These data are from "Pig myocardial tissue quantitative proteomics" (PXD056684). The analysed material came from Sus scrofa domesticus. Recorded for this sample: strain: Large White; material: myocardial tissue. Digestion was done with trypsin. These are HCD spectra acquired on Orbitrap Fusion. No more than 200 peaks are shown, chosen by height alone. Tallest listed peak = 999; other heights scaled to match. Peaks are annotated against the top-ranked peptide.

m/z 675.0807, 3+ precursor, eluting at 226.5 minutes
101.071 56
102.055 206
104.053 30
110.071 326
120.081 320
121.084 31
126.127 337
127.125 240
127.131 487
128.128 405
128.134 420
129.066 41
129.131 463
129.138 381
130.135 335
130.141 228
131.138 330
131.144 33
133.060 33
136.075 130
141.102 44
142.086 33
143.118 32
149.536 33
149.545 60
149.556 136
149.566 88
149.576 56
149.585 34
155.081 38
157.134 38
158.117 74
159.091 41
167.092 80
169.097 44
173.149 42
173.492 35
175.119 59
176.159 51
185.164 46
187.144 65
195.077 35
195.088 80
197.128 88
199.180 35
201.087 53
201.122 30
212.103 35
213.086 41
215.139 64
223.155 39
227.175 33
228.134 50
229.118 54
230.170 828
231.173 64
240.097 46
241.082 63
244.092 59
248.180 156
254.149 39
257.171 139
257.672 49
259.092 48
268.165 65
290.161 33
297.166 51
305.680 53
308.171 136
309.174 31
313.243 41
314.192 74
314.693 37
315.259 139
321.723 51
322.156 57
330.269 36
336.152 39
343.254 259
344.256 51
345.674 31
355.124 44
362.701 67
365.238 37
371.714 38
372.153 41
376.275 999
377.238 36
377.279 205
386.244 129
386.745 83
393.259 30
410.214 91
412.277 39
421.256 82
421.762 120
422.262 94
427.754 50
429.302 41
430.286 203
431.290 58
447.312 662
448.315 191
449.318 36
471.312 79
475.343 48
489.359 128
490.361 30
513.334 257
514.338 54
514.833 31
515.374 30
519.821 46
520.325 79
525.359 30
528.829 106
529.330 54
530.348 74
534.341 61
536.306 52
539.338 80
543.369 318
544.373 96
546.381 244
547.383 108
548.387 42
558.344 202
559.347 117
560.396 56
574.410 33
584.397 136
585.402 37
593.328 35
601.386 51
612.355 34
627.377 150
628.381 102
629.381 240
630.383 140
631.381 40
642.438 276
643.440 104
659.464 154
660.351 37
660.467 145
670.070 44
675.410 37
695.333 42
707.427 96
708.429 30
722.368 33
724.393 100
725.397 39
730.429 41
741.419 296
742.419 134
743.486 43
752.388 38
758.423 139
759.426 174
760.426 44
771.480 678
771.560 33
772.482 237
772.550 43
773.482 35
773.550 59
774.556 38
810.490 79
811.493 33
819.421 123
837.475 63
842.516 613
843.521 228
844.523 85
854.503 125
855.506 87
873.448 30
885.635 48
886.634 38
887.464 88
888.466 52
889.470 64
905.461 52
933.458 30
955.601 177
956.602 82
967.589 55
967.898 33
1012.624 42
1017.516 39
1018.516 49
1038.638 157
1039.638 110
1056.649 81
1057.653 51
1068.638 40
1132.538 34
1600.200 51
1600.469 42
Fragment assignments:
y1 +K(tmt): 376.275
y2 +H: 513.334
y2^2+: 257.171
y3 +N: 627.377
y3^2+: 314.192
y4 +N: 741.419
y5 +L: 854.503
y5^2+: 427.754
y6 +L: 967.589
y7 +T: 1068.638
b1 +(tmt)-I: 343.254
b2 +S: 430.286
b3 +I: 543.369
b4 +V: 642.438
b5 +E: 771.480
b6 +A: 842.516
b7 +L: 955.601
b8 +T: 1056.649
y3-NH3^2+: 305.680
y4-NH3: 724.393
y4-NH3^2+: 362.701
y5-NH3: 837.475
b2-H2O: 412.277
b3-H2O: 525.359
b8-H2O: 1038.638
a1: 315.259
a3: 515.374
a5: 743.486
internal LT-CO: 187.144
internal LT-H2O: 197.128
internal LL-CO: 199.180
internal EA: 201.087
internal SI: 201.122
internal LT: 215.139
internal LL: 227.175
internal LN: 228.134
internal VE: 229.118
Imm-E: 102.055
Imm-H: 110.071
tag ion: 230.170
reporter ion: 126.127
reporter ion: 127.125
reporter ion: 127.131
reporter ion: 128.128
reporter ion: 128.134
reporter ion: 129.131
reporter ion: 129.138
reporter ion: 130.135
reporter ion: 130.141
reporter ion: 131.138
reporter ion: 131.144
tag ion M+1: 231.173
y2^2+ M+1: 257.672
y3^2+ M+1: 314.693
b1 M+1: 344.256
y1 M+1: 377.279
b2 M+1: 431.290
y2 M+1: 514.338
b3 M+1: 544.373
y3 M+1: 628.381
b4 M+1: 643.440
y4-NH3 M+1: 725.397
y4 M+1: 742.419
b5 M+1: 772.482
b5 M+2: 773.482
b6 M+1: 843.521
b6 M+2: 844.523
y5 M+1: 855.506
b7 M+1: 956.602
b8-H2O M+1: 1039.638
b8 M+1: 1057.653
Proposed peptides: {"(tmt)-ISIVEALTLLNNHK(tmt)": 0.99}
Mods: a TMT 6/10/11-plex tag on the N-terminus and a TMT 6/10/11-plex tag on K14 | Molecular formula: C86[13C]8H161N21[15N]2O25 | Precursor mass error: -2.0 ppm | Taxon: Sus scrofa | Observed mass: 2022.220 Da | Stretches of unproven order: none
Further peaks fit a co-eluting peptide: (tmt)-ISQAEEEDQQLLGHLLLVAK(tmt), charge 4, m/z 673.89; its peaks: y2 447.312, y3 546.381, b3 558.344, b4 629.381, y4 659.464, b5 758.423, y5 772.550, y6 885.635, b6 887.464